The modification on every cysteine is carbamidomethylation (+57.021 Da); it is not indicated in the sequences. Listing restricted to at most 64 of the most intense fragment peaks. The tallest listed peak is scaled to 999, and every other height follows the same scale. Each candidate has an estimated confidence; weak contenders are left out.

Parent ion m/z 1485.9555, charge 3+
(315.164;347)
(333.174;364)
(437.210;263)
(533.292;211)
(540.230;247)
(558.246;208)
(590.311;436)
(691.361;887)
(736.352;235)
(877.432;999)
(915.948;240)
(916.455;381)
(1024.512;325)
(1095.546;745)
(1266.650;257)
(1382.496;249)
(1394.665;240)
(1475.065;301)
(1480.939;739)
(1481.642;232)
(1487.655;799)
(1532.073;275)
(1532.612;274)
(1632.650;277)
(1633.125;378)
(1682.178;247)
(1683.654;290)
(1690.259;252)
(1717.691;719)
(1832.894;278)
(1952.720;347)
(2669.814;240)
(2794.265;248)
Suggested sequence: ELEDALDDCDRGCDTADCNDDAVHALDEAVAFWTGSLEGK [weak, 60%]; else another sequence or form [weak, 40%]
Observed mass: 4454.845 Da
Peak annotations: 333.174 is y3 +EGK, 533.292 is y5 +SL, 590.311 is y6 +G, 691.361 is y7 +T, 877.432 is y8 +W, 1024.512 is y9 +F, 1095.546 is y10 +A, 915.948 is y17^2, 558.246 is b5, 315.164 is y3-H2O, 540.230 is b5-H2O, 437.210 is internal HALD, 916.455 is y17^2+i

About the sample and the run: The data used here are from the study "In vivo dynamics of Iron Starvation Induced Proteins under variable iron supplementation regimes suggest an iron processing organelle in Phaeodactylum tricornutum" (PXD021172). Taxonomy: Phaeodactylum tricornutum. Recorded for this sample: material: cells. The protease here was trypsin. Run on Q Exactive Plus.